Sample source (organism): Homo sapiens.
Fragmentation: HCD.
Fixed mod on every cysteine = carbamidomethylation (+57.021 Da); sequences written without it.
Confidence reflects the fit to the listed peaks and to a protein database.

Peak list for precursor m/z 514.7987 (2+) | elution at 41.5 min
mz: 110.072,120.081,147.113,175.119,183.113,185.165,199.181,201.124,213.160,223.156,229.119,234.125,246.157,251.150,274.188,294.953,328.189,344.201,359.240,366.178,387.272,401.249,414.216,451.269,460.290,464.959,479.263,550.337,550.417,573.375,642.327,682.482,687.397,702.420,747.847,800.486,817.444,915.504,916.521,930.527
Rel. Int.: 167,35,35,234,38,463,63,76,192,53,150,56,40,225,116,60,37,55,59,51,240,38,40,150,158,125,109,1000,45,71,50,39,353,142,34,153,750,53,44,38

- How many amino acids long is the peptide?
  Number of residues: 8.

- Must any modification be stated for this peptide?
  No, there is none to report.

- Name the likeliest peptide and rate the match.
  IDLHYIVR - 99%

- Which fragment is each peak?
  * 175.119 = y(1)
* 274.188 = y(2)
* 387.272 = y(3)
* 550.337 = y(4)
* 687.397 = y(5)
* 344.201 = y(5) 2+
* 800.486 = y(6)
* 915.504 = y(7)
* 229.119 = b(2)
* 479.263 = b(4)
* 642.327 = b(5)
* 201.124 = a(2)
* 451.269 = a(4)
* 185.165 = IV-CO internal
* 213.160 = IV internal
* 223.156 = LH-CO internal
* 251.150 = LH internal
* 366.178 = DLH internal
* 414.216 = LHY internal
* 110.072 = imm H

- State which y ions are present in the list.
  y1, y2, y3, y4, y5, y6 and y7.